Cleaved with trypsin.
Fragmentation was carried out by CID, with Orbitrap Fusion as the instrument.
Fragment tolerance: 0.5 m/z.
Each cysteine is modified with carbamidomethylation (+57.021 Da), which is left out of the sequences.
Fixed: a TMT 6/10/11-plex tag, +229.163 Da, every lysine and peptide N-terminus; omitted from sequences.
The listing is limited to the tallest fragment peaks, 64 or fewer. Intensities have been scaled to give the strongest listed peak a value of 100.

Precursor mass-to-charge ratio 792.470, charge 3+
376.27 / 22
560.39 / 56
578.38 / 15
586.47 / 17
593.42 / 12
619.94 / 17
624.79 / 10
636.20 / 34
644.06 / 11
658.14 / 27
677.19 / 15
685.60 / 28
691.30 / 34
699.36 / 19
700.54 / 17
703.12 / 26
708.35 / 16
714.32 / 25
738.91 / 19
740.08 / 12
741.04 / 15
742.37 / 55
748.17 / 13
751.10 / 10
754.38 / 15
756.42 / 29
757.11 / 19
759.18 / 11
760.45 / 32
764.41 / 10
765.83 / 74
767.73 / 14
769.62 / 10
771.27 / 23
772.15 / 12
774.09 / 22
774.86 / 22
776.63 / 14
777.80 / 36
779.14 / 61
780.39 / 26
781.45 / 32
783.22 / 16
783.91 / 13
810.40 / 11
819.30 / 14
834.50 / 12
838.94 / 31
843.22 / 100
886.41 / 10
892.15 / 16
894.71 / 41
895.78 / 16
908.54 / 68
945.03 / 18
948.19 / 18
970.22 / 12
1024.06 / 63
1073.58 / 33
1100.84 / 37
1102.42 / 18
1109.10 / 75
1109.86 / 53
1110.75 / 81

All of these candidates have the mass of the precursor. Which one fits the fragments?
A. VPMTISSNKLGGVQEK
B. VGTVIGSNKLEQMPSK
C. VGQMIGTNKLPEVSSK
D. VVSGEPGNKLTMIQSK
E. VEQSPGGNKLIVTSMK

Selected: B, VGTVIGSNKLEQMPSK. Looking at matched b and y ions, we get 7 for A, 18 for B, 4 for C, 3 for D and 5 for E.

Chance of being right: 99%
Peak identities:
* 843.22 = b12++
* 908.54 = b13++
* 1024.06 = y15++
* 779.14 = b11++
* 560.39 = y3
* 691.30 = y4
* 838.94 = y11++
* 756.42 = b6
* 714.32 = b10++
* 376.27 = y1
* 699.36 = b5
* 948.19 = b14-H2O++ or y6
* 945.03 = y13++
* 586.47 = b4
* 819.30 = y5
* 810.40 = y10++